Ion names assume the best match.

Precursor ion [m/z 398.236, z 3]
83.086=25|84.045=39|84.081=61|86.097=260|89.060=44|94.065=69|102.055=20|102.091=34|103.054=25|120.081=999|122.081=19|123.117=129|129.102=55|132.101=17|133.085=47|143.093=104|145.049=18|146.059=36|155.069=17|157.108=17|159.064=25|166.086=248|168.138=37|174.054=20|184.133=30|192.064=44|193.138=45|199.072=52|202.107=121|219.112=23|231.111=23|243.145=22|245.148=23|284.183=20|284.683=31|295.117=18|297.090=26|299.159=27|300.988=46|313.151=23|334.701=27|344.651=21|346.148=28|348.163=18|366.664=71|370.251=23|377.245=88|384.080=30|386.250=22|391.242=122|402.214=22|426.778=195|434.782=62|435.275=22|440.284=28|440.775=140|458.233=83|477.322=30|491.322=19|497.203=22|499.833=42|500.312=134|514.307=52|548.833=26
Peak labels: 166.086 y1 +F; 313.151 y2 +F; 334.701 b5^2; 391.242 b6^2 +L; 440.775 b7^2 +V; 514.307 b8^2 +F; 440.284 int(QVLV); 84.045 imm(Q-17); 86.097 imm(L/I); 120.081 imm(F)
Assignment: RQRQVLVFF
Confidence: good
Competing matches: -
Modifications: none
Formula: C56H89N17O12
Share of listed intensity explained: 45%
Backbone bonds with an ion: 4 of 8
Protein: Protocadherin beta-16 (PCDHB16, Q9NRJ7)
Location: 10-18

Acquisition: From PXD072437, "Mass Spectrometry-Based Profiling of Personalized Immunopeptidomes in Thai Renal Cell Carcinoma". The biological material was derived from Homo sapiens. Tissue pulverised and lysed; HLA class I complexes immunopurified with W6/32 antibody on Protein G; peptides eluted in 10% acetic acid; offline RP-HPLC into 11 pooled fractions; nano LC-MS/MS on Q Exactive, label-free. Sample details: material: kidney tumour tissue; clinical group: renal cell carcinoma; extract: HLA class I immunopeptides (W6/32 immunoprecipitation); fraction: 7. Proteolytic digestion was not part of the sample preparation. Tandem mass spectra were obtained on Q Exactive HF.